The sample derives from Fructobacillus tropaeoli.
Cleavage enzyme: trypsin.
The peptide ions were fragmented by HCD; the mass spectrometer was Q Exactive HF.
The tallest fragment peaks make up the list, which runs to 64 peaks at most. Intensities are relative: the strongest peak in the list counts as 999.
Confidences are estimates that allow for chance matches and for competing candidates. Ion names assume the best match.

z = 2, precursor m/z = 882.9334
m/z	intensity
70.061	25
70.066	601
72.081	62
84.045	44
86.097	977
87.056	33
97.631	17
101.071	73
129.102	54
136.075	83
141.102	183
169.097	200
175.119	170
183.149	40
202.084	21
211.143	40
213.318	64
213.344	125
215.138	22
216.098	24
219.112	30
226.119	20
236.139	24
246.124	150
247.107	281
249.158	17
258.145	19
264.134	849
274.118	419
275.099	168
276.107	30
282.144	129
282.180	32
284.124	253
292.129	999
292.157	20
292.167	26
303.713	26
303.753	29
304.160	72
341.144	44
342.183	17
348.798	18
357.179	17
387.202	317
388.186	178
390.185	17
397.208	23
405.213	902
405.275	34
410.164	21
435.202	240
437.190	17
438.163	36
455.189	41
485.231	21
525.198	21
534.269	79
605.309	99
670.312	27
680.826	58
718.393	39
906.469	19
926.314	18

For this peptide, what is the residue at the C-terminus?
It is arginine (R).

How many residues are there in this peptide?
It has 16 residues.

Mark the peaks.
ion	m/z
b2	292.129
imm. L/I	86.097
b3	405.213
a2	264.134
imm. P	70.066
b2-H2O	274.118
b3-H2O	387.202
int. PAD	284.124
y3	435.202
int. PA	169.097
int. PA-CO	141.102
b3-NH3	388.186
y1	175.119
b2-NH3	275.099
y5	605.309
imm. Y	136.075
y4	534.269
a1	101.071
y2	304.160
imm. V	72.081
y13 2+	680.826
int. PADG	341.144
imm. E-H2O	84.045
int. PADGN	455.189
int. LP	211.143
int. LP-CO	183.149
y6	718.393
imm. N	87.056
int. LPA	282.180
b6-H2O	670.312
int. LPAD	397.208
int. TL	215.138
int. NS	202.084
y8	906.469

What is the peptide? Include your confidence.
{"QYLPADGNSTLAVMER": 0.99}

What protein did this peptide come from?
Phosphoketolase (FTRO_0080320, A0A3F3H105), residues 574 to 589.

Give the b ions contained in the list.
b2 and b3.

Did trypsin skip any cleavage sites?
No missed sites.